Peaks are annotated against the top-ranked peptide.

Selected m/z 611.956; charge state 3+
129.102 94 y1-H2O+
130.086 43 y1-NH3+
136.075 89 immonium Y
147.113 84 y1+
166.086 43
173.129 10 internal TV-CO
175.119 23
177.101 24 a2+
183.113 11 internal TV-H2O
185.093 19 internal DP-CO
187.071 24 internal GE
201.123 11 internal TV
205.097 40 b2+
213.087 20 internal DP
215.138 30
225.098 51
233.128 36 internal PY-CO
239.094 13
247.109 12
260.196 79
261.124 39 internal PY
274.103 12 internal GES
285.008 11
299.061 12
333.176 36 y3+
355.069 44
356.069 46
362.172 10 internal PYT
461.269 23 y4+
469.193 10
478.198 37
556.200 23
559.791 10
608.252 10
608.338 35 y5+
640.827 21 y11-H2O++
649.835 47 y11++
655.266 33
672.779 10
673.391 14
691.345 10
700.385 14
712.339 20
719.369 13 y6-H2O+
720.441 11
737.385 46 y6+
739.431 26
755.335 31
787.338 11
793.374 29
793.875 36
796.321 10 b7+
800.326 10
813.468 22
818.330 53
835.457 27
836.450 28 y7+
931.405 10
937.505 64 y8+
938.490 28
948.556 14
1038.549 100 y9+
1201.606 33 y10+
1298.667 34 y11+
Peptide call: FGESDPYTTVEFKGEK, confident
Mods: none; Share of listed intensity explained: 55%; Bond coverage: 11 of 15; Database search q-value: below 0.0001; Neutral mass: 1832.846 Da

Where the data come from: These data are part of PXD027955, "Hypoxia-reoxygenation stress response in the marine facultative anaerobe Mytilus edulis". Sample organism: Mytilus edulis. The sample: material: digestive gland mitochondria; extract: phosphoprotein enrichment; treatment: normoxic control. The digesting enzyme was trypsin. Spectra from Q Exactive.